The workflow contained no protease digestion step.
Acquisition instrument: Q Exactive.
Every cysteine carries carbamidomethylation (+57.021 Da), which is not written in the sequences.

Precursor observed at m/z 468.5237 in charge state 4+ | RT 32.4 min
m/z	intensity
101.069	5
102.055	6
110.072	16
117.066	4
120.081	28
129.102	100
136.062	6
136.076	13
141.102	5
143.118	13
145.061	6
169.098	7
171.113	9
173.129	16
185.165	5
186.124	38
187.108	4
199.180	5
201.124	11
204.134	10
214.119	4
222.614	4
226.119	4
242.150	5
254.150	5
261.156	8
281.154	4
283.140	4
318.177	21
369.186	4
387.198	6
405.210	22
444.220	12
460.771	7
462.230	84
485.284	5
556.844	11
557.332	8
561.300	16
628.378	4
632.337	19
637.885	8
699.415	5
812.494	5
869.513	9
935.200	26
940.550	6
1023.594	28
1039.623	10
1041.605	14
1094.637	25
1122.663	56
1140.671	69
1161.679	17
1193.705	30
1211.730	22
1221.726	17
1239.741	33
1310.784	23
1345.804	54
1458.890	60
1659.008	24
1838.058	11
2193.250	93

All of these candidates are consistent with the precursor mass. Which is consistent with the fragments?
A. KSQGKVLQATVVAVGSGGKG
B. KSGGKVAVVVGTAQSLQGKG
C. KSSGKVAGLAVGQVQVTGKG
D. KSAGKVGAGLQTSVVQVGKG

A, that is, KSQGKVLQATVVAVGSGGKG.

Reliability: almost certain
Fragment matches: 462.230 = y6+, 1140.671 = b11+, 1122.663 = b11-H2O+, 186.124 = y2-H2O+, 1239.741 = b12+, 1023.594 = b10-H2O+, 1310.784 = b13+, 405.210 = y5+, 318.177 = y4+, 632.337 = y8+, 1221.726 = b12-H2O+, 561.300 = y7+, 1041.605 = b10+, 444.220 = y6-H2O+, 204.134 = y2+, 869.513 = b8+, 261.156 = y3+, 387.198 = y5-H2O+, 940.550 = b9+, 101.069 = imm. Q, 281.154 = y7++, 628.378 = b6+, 187.108 = y2-NH3+, 222.614 = y6-H2O++